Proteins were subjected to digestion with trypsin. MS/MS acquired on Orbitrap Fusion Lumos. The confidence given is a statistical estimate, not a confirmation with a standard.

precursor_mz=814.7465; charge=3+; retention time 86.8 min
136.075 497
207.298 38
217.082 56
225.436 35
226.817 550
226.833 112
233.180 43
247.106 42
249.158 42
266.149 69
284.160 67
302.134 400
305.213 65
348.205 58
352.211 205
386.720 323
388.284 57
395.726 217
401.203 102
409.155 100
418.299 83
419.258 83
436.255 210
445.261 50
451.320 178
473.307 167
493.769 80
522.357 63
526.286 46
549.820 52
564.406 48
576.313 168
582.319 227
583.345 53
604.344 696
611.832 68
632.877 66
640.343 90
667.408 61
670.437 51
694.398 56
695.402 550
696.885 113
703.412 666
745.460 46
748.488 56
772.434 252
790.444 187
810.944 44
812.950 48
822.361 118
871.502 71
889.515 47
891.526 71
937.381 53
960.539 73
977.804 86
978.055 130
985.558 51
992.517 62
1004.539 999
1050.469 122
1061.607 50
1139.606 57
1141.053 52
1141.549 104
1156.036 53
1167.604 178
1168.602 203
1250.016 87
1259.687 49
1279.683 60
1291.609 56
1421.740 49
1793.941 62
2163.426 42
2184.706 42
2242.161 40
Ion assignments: 822.361 y7, 937.381 y8, 1050.469 y9, 1291.609 y12, 576.313 b7++, 611.832 b8++, 1279.683 b9, 640.343 b9++, 696.885 b10++, 810.944 b12++, 302.134 y5-NH3++, 352.211 b3-H2O++, 136.075 immonium Y, 305.213 tag ion
Likeliest peptide: [+304.2071]-RYPALMDAGIIDAMAENMR (prob. 90%)
Modifications: a TMTpro tag on the N-terminus; Chemical formula: C98[13C]7H173N27[15N]2O31S3; Calculated monoisotopic mass: 2441.2190 Da; Precursor mass error: -0.5 ppm; Intensity explained: 19%; Cleavages seen: 6 of 18; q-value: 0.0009